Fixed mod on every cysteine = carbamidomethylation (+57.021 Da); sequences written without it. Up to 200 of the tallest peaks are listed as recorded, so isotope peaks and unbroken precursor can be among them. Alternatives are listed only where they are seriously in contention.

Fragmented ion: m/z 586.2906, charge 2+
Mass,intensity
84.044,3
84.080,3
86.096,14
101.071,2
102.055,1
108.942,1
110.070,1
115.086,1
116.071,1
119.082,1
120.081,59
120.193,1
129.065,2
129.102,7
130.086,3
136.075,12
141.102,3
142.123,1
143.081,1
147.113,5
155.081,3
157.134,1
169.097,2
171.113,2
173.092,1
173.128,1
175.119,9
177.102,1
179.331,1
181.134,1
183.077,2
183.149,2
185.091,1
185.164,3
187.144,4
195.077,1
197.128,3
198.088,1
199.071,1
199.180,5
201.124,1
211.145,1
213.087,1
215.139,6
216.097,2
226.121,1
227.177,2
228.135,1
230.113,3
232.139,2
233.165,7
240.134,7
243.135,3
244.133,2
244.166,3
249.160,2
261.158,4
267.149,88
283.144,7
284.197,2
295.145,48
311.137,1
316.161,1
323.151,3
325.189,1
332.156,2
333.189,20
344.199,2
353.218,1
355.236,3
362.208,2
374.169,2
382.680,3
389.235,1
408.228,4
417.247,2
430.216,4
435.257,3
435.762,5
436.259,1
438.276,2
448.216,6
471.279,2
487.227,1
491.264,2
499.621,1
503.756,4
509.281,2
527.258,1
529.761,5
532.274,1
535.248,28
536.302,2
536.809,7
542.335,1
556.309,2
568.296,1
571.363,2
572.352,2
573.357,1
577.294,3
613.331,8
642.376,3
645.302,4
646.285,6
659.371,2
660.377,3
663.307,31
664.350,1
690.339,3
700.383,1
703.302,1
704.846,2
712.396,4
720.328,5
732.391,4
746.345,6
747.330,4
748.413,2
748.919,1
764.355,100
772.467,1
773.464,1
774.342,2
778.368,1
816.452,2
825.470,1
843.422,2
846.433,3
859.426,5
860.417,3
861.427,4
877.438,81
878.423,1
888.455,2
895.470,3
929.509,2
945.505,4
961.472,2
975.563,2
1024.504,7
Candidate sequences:
* FFITQSDTGR 99%
Modifications: none; Bonds covered: 9 of 9; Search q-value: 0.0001; Neutral mass: 1170.567 Da; Order not shown by the fragments: none
Annotation:
ion	m/z
y7	764.355
a2	267.149
y8	877.438
immonium F	120.081
b2	295.145
y6	663.307
y5	535.248
y3	333.189
immonium L/I	86.096
y1	175.119
int(FI-CO)	233.165
y9	1024.504
int(IT)	215.139
y4	448.216
y6-NH3	646.285
y7-H2O	746.345
y8-H2O	859.426
y8-H2O++	430.216
int(IT-CO)	187.144
int(FI)	261.158
y7-NH3	747.330
y6-H2O	645.302
b3	408.228
y9-H2O++	503.756
immonium Q-NH3	84.044
int(TQ)	230.113
y6-H2O++	323.151
y8-NH3	860.417
y7++	382.680
int(IT-H2O)	197.128
int(QS)	216.097
immonium Q	101.071
y2	232.139
int(FIT-H2O)	344.199
y7-NH3++	374.169
int(FIT)	362.208
y6++	332.156
b4	509.281
b4-H2O	491.264
y3-NH3	316.161
int(QS-H2O)	198.088

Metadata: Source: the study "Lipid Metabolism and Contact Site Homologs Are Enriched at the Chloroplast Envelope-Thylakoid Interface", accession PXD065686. In terms of species, the sample is from Lathyrus oleraceus. Sample conditions: material: chloroplast membrane fraction; extract: sucrose gradient membrane fraction, in-gel tryptic digest. Digestion: trypsin. The mass spectrometer was Orbitrap Eclipse.